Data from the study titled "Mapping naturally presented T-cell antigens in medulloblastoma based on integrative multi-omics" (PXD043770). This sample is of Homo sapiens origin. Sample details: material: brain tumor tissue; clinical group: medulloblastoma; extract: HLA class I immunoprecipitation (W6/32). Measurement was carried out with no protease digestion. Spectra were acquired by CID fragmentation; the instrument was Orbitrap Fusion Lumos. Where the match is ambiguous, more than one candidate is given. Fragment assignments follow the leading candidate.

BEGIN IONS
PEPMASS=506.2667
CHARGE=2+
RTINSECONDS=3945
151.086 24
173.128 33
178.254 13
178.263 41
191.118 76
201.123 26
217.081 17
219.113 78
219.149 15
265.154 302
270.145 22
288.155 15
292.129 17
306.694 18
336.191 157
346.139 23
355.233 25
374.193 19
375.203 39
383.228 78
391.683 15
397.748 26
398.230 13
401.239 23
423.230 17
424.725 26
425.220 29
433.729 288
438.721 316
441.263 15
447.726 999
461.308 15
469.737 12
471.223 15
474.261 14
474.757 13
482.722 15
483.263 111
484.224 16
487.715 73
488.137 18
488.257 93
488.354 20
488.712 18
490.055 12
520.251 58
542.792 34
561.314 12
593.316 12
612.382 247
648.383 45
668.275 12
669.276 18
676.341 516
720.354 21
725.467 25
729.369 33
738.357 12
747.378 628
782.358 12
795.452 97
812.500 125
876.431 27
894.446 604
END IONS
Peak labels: 265.154: y2, 336.191: y3, 648.383: y6, 795.452: y7, 398.230: y7²⁺, 217.081: b2, 520.251: b4, 676.341: b6, 747.378: b7, 374.193: b7²⁺, 894.446: b8, 447.726: b8²⁺, 346.139: b3-H2O, 729.369: b7-H2O, 876.431: b8-H2O, 438.721: b8-H2O²⁺, 191.118: int(AF-CO), 219.113: int(AF), 375.203: int(GVAF)
Assignment: DTFRGVAFV
Reliability: 99%
Mods: none
Molecular formula: C47H70N12O13
Monoisotopic mass: 1010.5185 Da
Intensity explained: 70%
Cleavages seen: 6 of 8
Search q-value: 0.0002
Organism: Homo sapiens